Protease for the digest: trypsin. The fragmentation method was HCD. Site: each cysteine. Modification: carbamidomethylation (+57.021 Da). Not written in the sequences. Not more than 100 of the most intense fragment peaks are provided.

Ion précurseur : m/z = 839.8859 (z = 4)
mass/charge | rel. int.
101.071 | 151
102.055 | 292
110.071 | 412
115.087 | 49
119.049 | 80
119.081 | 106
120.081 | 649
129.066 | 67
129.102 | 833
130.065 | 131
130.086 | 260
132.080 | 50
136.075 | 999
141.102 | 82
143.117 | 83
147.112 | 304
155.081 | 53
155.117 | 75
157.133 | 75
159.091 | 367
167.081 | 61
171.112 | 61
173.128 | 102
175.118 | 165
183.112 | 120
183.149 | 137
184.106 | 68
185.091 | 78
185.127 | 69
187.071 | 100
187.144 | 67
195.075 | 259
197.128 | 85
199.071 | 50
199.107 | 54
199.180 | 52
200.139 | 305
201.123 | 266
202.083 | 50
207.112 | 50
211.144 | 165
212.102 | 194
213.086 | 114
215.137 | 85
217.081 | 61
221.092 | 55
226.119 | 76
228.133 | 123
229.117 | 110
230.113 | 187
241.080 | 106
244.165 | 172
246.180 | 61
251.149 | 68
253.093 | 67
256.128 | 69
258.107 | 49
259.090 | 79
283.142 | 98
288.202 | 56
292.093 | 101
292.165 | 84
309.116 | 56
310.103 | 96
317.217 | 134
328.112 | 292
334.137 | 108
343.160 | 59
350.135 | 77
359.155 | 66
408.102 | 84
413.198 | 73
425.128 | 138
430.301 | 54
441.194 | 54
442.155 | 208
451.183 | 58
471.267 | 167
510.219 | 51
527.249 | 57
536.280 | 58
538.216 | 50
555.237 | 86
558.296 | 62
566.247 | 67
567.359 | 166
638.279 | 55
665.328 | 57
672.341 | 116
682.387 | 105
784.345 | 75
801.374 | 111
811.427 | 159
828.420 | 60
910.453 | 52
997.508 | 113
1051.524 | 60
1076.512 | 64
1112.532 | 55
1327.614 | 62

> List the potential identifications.
NPDDITQEEYGEFYKSLTNDWEDHLAVK
Estimated confidence: 99%
Not ruled out: none found

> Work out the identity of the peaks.
y_1 at 147.112; y_2 at 246.180; y_3 at 317.217; y_4 at 430.301; y_5 at 567.359; y_6 at 682.387; y_6^3+ at 228.133; y_7 at 811.427; y_8 at 997.508; y_9 at 1112.532; y_11 at 1327.614; y_14^2+ at 828.420; y_18^2+ at 1076.512; b_2 at 212.102; b_4 at 442.155; b_5 at 555.237; b_7 at 784.345; y_1-H2O at 129.102; y_1-NH3 at 130.086; b_2-NH3 at 195.075; b_3-H2O at 309.116; b_3-NH3 at 310.103; b_4-NH3 at 425.128; b_5-NH3 at 538.216; b_6-H2O at 638.279; a_2 at 184.106; AV-CO internal at 143.117; LA-CO internal at 157.133; AV internal at 171.112; SL-CO internal at 173.128; SL-H2O internal at 183.112; PD-CO internal at 185.091; LA internal at 185.127; GE internal at 187.071; IT-CO internal at 187.144; IT-H2O internal at 197.128; SL internal at 201.123; PD internal at 213.086; IT internal at 215.137; YG internal at 221.092; DI internal at 229.117; TQ internal at 230.113; EE-H2O internal at 241.080; HL internal at 251.149; DH internal at 253.093; QE internal at 258.107; EE internal at 259.090; YK internal at 292.165; PDD internal at 328.112; GEF internal at 334.137; EYG internal at 350.135; TQE internal at 359.155; PDDI internal at 441.194; Imm-Q at 101.071; Imm-E at 102.055; Imm-H at 110.071; Imm-F at 120.081; Imm-Y at 136.075; Imm-W at 159.091